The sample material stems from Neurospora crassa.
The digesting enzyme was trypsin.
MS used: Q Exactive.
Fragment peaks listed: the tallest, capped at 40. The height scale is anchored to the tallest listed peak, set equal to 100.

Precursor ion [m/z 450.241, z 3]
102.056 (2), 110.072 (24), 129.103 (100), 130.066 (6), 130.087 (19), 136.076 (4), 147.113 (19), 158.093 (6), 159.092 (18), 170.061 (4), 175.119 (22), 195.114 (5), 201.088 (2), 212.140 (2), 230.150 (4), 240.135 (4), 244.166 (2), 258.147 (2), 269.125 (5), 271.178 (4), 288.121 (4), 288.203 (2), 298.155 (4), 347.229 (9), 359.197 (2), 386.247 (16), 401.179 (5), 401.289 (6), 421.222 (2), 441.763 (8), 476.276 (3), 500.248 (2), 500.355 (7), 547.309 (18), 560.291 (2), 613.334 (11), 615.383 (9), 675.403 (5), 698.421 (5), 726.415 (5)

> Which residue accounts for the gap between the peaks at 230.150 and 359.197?
Between the peaks lies a gap of 129.047, matching glutamate (E), for which the residue mass is 129.043.

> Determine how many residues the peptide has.
The peptide is 11 residues long.

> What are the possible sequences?
TKEEWKAESLK
How sure: 0.99
Other possibilities: none in contention

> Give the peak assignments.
{"E immonium": 102.056, "y_1-H2O": 129.103, "y_1-NH3": 130.087, "y_1": 147.113, "W immonium": 159.092, "b_2-H2O": 212.140, "b_2": 230.150, "internal AES": 288.121, "y_3": 347.229, "b_3": 359.197, "y_4": 476.276, "y_5": 547.309, "y_9(2+)": 560.291, "y_6": 675.403}

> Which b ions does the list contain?
b2 and b3.

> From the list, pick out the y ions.
y1, y3, y4, y5, y6 and y9.